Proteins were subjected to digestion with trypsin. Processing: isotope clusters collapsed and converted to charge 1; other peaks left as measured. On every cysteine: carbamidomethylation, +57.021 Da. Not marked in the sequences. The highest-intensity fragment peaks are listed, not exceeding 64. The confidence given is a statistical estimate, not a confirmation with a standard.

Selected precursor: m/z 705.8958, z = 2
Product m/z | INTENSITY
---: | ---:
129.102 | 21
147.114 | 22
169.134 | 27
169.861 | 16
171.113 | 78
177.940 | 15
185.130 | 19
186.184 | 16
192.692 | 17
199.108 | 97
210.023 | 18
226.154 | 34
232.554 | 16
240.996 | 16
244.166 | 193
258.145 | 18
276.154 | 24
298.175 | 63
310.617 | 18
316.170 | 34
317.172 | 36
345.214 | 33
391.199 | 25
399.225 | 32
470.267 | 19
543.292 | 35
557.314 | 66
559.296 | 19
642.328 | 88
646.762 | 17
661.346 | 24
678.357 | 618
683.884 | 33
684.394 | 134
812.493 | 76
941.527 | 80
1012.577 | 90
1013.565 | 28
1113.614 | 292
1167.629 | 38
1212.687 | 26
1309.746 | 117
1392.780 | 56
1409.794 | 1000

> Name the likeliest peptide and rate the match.
TPVTAEKPEITPK (confidence 99%)

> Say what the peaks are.
147.114 (y1); 244.166 (y2); 345.214 (y3); 684.394 (y6); 812.493 (y7); 941.527 (y8); 1012.577 (y9); 1113.614 (y10); 557.314 (y10 2+); 1212.687 (y11); 1309.746 (y12); 199.108 (b2); 298.175 (b3); 399.225 (b4); 470.267 (b5); 1167.629 (b11); 129.102 (y1-H2O); 226.154 (y2-H2O); 171.113 (a2)

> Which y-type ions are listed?
y1, y2, y3, y6, y7, y8, y9, y10, y11 and y12.

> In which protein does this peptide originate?
Uncharacterized protein LOC113498792 (LOC113498792, A0A7E5W275, Trichoplusia ni), residues 151 to 163.